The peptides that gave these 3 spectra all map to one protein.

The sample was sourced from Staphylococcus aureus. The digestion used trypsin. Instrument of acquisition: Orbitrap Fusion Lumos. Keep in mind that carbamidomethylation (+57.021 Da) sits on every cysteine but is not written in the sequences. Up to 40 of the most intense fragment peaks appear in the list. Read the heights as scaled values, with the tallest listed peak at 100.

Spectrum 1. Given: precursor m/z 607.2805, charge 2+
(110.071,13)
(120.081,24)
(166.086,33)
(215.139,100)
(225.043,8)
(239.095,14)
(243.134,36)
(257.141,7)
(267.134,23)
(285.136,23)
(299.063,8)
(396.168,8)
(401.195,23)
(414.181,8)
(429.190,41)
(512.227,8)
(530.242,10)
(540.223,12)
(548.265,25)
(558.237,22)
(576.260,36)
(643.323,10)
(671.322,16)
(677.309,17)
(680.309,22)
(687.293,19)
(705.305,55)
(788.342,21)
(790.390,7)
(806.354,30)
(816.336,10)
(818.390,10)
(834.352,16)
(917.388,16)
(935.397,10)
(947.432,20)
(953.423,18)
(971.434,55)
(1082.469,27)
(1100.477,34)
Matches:
1. LEGSFHFETF, firm, 99%
Fragment annotation: 166.086 -> y1+; 267.134 -> y2+; 680.309 -> y5+; 971.434 -> y8+; 1100.477 -> y9+; 243.134 -> b2+; 671.322 -> b6+; 818.390 -> b7+; 947.432 -> b8+; 953.423 -> y8-H2O+; 1082.469 -> y9-H2O+; 215.139 -> a2+; 643.323 -> a6+; 790.390 -> a7+; 257.141 -> int FH-CO; 285.136 -> int FH; 396.168 -> int HFE-H2O; 414.181 -> int HFE; 429.190 -> int GSFH; 110.071 -> immonium H; 120.081 -> immonium F

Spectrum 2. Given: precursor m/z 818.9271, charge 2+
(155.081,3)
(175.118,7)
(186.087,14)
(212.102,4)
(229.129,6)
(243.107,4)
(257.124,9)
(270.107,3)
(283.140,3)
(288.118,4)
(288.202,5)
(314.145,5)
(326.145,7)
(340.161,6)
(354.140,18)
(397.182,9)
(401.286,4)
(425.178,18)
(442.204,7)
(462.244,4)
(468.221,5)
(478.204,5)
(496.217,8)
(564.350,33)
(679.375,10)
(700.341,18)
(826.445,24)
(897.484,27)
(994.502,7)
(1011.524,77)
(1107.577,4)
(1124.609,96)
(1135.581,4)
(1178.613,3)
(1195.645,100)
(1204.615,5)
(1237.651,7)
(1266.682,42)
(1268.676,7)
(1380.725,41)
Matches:
1. GAGANAALNAFDYIIR, firm, 99%
Fragment annotation: 175.118 -> y1+; 288.202 -> y2+; 401.286 -> y3+; 564.350 -> y4+; 679.375 -> y5+; 826.445 -> y6+; 897.484 -> y7+; 1011.524 -> y8+; 1124.609 -> y9+; 1195.645 -> y10+; 1266.682 -> y11+; 1380.725 -> y12+; 186.087 -> b3+; 257.124 -> b4+; 442.204 -> b6+; 994.502 -> y8-NH3+; 1107.577 -> y9-NH3+; 1178.613 -> y10-NH3+; 354.140 -> b5-NH3+; 425.178 -> b6-NH3+; 496.217 -> b7-NH3+; 229.129 -> a4+; 243.107 -> int GAN; 314.145 -> int AGAN

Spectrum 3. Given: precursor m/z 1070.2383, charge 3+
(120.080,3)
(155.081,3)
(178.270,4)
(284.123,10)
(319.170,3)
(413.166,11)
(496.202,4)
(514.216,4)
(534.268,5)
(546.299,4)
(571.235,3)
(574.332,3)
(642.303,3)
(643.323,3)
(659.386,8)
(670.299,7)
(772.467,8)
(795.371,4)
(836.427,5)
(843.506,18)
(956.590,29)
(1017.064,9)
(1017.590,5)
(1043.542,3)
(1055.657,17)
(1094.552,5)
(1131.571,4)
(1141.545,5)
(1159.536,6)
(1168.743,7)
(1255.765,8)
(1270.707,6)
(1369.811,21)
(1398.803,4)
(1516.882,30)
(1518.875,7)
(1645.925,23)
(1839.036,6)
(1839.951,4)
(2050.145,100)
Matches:
1. PGEETGVTFAGIPLGHEFNSLVLAILQVSGR, firm, 99%
Fragment annotation: 319.170 -> y3+; 546.299 -> y5+; 659.386 -> y6+; 772.467 -> y7+; 843.506 -> y8+; 956.590 -> y9+; 1055.657 -> y10+; 1168.743 -> y11+; 1255.765 -> y12+; 1369.811 -> y13+; 1516.882 -> y14+; 1645.925 -> y15+; 2050.145 -> y19+; 155.081 -> b2+; 284.123 -> b3+; 413.166 -> b4+; 514.216 -> b5+; 571.235 -> b6+; 670.299 -> b7+; 1017.064 -> y19-NH3++; 496.202 -> b5-H2O+; 1141.545 -> b12-H2O+; 534.268 -> int PLGHE; 120.080 -> immonium F

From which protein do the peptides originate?
Alkyl hydroperoxide reductase subunit F (ahpF, P66012).

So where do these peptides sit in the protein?
PGEETGVTFAGIPLGHEFNSLVLAILQVSGR (68-98), LEGSFHFETF (113-122), GAGANAALNAFDYIIR (491-506).

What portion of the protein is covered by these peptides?
57 of 507 amino acid residues (11%).